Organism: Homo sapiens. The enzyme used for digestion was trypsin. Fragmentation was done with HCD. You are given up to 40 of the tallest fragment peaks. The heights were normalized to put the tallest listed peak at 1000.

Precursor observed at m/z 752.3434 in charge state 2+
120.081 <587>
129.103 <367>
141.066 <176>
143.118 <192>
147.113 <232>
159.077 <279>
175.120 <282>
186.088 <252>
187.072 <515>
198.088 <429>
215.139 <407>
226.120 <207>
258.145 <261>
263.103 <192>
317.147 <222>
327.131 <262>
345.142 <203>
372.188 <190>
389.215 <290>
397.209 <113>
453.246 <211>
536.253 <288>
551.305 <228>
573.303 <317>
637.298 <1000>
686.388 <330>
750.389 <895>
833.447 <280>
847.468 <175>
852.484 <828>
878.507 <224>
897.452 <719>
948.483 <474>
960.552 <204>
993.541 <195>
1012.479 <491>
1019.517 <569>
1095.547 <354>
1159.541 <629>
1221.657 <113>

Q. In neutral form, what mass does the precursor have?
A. That works out to 1502.672 Da: (m/z − 1.00728) × 2.

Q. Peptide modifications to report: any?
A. Reportable modification: yes; oxidation on M10.

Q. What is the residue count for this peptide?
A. Length: 13 residues.

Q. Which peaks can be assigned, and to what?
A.
Imm-F 120.081
y1-H2O 129.103
b2-H2O 141.066
y1 147.113
b2 159.077
GE internal 187.072
b3-H2O 198.088
LT internal 215.139
y2-NH3 258.145
FD internal 263.103
a4 317.147
b4-H2O 327.131
b4 345.142
y3-NH3 372.188
y3 389.215
y4 536.253
y5-CH4SO 573.303
y5 637.298
y6-CH4SO 686.388
y6 750.389
y7 897.452
y8-CH4SO 948.483
y8 1012.479
y9-CH4SO 1095.547
y9 1159.541

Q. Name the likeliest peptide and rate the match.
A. GTGEFDFLTM(ox)NQK
Estimated probability: 0.90

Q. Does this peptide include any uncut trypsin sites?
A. No.

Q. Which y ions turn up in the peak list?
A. y1, y3, y4, y5, y6, y7, y8 and y9.

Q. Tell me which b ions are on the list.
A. b2 and b4.

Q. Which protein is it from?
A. Stabilizer of axonemal microtubules 5 (SAXO5, Q8NA69), residues 400 to 412.